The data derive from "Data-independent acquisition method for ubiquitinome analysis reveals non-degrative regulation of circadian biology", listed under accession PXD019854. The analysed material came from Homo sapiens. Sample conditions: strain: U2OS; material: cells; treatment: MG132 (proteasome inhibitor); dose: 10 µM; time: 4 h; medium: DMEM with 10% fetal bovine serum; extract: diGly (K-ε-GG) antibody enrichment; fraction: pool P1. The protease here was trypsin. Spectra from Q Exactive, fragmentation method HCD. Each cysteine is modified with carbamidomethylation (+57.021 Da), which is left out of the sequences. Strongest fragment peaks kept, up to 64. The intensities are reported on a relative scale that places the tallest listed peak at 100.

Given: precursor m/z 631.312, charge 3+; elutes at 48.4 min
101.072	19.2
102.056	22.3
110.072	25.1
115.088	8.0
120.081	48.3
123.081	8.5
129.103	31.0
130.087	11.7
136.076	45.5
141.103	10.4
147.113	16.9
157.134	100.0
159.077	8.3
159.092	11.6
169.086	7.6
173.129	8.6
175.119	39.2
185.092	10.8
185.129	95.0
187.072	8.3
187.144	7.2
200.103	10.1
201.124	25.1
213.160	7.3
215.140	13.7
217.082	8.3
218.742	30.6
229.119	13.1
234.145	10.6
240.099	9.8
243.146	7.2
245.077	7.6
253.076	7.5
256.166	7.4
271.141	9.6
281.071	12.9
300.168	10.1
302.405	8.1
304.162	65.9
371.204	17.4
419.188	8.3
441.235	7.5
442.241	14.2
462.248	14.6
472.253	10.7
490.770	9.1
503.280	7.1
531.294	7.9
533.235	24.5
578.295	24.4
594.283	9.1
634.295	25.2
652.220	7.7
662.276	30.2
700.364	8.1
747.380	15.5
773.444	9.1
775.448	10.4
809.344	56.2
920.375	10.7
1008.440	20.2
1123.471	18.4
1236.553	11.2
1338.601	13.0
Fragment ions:
101.072: imm. Q
102.056: imm. E
120.081: imm. F
157.134: a2
159.077: int DA-28
175.119: y1
185.129: b2
187.072: int DA
187.144: int TL-28
200.103: int AQ
201.124: int LD-28
215.140: int TL
217.082: int DE-28
229.119: int LD
245.077: int DE
256.166: b3
300.168: int GK(gg)
304.162: y2
371.204: int AGK(gg)
419.188: y3
442.241: int AAGK(gg)
472.253: int AGK(gg)T
533.235: y4
662.276: y5
809.344: y6
920.375: y7-17
1008.440: y8
1123.471: y9
1236.553: y10
Proposed sequence: IAAGK(gg)TLDAQFENDER
Assignment confidence: 0.99
PTMs: a diglycine remnant of ubiquitin on K5 | Monoisotopic mass: 1890.9072 Da | Cleavages seen: 11 of 15 | Taxon: Homo sapiens | Observed mass: 1890.914 Da